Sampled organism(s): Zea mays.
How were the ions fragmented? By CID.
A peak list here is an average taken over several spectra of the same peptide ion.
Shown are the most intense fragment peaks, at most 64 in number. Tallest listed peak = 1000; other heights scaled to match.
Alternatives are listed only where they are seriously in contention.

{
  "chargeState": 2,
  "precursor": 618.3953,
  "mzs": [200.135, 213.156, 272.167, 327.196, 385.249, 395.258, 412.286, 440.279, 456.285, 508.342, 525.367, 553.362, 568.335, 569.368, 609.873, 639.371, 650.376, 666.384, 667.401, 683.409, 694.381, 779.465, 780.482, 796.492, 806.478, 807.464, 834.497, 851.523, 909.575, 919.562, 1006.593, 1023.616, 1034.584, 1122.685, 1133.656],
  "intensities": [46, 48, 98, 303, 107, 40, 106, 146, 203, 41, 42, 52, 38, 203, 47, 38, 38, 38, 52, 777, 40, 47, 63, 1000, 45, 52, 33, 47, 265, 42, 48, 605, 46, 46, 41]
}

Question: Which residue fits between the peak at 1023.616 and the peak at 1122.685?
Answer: They sit 99.069 apart, and that matches valine (V) (residue mass 99.068).

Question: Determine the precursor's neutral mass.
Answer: In daltons, 1234.776, from (m/z − 1.00728) × 2.

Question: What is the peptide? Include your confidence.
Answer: {"LVNILNLALPR": "almost certain"}

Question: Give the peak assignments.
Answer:
b2	213.156
y2	272.167
b3	327.196
y3	385.249
LALP internal	395.258
a4	412.286
b4	440.279
y4	456.285
a5	525.367
b5	553.362
y5	569.368
precursor-NH3²⁺	609.873
b6-NH3	650.376
y6-NH3	666.384
b6	667.401
y6	683.409
y7-NH3	779.465
b7	780.482
y7	796.492
b8-NH3	834.497
b8	851.523
y8	909.575
y9-NH3	1006.593
y9	1023.616
y10	1122.685

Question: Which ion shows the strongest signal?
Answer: The ion at m/z 796.492 is y7, corresponding to the last 7 residues (LNLALPR), charge 1+.